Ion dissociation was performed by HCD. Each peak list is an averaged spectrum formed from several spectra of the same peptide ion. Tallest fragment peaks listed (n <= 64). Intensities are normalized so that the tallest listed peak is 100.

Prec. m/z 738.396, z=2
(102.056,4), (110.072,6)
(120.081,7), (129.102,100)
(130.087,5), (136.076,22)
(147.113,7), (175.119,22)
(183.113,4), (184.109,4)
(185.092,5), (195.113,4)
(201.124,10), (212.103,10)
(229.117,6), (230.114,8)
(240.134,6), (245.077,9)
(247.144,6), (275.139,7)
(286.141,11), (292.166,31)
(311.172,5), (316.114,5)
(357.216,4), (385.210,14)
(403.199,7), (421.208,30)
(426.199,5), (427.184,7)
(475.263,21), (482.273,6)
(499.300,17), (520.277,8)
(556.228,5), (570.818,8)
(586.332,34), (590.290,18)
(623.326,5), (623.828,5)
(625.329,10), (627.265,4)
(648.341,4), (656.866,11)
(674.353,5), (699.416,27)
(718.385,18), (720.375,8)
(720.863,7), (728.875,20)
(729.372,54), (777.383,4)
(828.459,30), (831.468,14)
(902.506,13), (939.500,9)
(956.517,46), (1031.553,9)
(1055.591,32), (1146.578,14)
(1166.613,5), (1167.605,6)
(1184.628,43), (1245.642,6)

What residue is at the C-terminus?
Arginine (R).

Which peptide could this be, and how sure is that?
YKEVQEISPNLR
ID confidence: near certain, 99%
Not ruled out: -

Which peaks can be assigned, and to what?
y1 at 175.119, y4 at 499.300, y5 at 586.332, y6 at 699.416, y7 at 828.459, y8 at 956.517, y9 at 1055.591, y10 at 1184.628, y11++ at 656.866, b2 at 292.166, b3 at 421.208, b4 at 520.277, b5 at 648.341, b6 at 777.383, y4-NH3 at 482.273, y8-NH3 at 939.500, y10-H2O at 1166.613, y10-NH3 at 1167.605, b2-NH3 at 275.139, b3-H2O at 403.199, int. IS-H2O at 183.113, int. PN-CO at 184.109, int. SP at 185.092, int. IS at 201.124, int. PN at 212.103, int. EV at 229.117, int. KEV at 357.216, imm E at 102.056, imm Y at 136.076

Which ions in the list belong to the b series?
b2, b3, b4, b5 and b6.

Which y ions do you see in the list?
y1, y4, y5, y6, y7, y8, y9, y10 and y11.